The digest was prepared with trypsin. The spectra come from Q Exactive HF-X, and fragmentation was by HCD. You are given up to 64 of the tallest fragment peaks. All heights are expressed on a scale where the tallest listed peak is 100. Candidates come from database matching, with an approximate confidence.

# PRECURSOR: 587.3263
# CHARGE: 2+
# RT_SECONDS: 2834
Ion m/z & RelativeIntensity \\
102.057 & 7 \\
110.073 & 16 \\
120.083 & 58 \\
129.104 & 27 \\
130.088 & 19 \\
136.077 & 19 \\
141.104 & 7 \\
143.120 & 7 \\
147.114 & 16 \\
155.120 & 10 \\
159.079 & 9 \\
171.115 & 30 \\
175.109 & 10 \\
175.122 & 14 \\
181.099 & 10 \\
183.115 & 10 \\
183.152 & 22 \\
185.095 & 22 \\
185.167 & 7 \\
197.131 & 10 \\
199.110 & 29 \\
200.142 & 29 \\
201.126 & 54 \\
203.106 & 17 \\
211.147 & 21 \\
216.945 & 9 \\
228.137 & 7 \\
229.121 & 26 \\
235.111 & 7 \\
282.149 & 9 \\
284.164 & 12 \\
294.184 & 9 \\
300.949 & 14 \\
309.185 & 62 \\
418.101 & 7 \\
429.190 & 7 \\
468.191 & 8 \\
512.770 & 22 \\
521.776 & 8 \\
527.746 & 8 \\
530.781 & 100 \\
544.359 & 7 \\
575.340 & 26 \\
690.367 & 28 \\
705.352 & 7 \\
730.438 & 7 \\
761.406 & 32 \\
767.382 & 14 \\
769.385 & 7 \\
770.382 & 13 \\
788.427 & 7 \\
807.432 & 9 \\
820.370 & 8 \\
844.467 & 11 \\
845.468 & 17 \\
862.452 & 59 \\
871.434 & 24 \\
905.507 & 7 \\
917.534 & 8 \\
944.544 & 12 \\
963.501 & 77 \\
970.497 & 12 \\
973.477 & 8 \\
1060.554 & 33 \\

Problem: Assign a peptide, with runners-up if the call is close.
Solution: IPTTADWTIR - 99%

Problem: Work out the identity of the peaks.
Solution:
175.122  y1
575.340  y4
690.367  y5
761.406  y6
862.452  y7
963.501  y8
1060.554  y9
530.781  y9^2+
211.147  b2
521.776  y9-H2O^2+
294.184  b3-H2O
767.382  b7-H2O
183.152  a2